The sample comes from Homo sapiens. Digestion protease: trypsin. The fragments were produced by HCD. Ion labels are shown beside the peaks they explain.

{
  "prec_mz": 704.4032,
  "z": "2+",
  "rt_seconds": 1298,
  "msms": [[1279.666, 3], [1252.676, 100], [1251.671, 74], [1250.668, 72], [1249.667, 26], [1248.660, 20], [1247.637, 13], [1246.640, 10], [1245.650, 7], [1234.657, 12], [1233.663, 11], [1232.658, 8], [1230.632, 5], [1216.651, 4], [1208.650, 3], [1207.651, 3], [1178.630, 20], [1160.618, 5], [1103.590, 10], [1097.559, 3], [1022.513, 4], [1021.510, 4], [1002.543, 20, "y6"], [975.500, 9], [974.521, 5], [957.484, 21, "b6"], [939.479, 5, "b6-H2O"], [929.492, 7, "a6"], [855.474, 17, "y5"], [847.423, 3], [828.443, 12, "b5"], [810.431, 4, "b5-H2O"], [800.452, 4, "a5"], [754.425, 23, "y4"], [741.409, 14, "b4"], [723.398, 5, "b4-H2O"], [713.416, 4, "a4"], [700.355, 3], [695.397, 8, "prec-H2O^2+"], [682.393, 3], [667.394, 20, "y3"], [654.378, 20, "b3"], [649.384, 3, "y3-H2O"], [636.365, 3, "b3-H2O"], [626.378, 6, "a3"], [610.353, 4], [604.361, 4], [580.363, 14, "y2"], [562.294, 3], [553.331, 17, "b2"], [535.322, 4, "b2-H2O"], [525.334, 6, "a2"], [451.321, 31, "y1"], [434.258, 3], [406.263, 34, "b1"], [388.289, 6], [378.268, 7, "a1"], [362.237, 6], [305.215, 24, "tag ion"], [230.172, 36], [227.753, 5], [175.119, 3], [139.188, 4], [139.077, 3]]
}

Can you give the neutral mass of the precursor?
By the relation M = (m/z − 1.00728) × 2, M is 1406.792 Da.

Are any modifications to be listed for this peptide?
Yes, the following: a TMTpro tag on the N-terminus and a TMTpro tag on K7.

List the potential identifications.
(+304.21)-TFTSSEK(+304.21), high, 99%